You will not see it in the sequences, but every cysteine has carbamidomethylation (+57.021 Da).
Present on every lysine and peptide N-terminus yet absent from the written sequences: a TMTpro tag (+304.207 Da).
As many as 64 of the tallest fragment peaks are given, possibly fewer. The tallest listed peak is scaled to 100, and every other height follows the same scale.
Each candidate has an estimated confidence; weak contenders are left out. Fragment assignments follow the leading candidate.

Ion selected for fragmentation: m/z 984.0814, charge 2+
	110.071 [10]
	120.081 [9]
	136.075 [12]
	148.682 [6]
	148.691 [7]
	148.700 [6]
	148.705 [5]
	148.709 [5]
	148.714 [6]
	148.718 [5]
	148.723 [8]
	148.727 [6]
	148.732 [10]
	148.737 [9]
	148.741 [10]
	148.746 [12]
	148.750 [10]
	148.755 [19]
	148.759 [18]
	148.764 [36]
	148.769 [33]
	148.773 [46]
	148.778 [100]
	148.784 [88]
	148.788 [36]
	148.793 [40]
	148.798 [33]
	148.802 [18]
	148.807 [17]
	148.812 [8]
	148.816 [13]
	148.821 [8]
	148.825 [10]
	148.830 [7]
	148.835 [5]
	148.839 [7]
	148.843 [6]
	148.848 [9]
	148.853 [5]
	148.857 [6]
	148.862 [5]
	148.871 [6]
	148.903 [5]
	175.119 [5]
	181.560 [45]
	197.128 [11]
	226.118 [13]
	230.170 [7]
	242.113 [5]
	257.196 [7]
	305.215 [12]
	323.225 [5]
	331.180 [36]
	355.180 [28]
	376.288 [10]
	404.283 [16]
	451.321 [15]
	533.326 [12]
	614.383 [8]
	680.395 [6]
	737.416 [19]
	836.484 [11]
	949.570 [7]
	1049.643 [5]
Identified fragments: 120.081 is immonium F | 136.075 is immonium Y | 305.215 is tag ion | 376.288 is a1+ | 404.283 is b1+ | 451.321 is y1+ | 533.326 is b2+ | 614.383 is y2+ | 680.395 is b3+ | 737.416 is b4+ | 836.484 is b5+ | 949.570 is b6+
Assignment: VEFGVLVSFAYK (prob. 90%)
Calculated mass: 1966.1425 Da; Precursor error: +2.9 ppm; Share of listed intensity explained: 14%; Backbone bonds with an ion: 8 of 11; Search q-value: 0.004; Protein match: Valine--tRNA ligase (VARS1, P26640); Protein positions: 510-521; Organism: Homo sapiens; Observed mass: 1966.148 Da; Order taken from the database: V7-A10

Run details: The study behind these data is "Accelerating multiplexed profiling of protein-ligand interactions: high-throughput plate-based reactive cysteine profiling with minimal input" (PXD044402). The analysed material came from Homo sapiens. The sample: strain: HEK293T; material: cell lysate; extract: DBIA-labelled cysteine peptides, streptavidin enrichment. Cleavage enzyme: trypsin. Acquisition: HCD on Orbitrap Eclipse.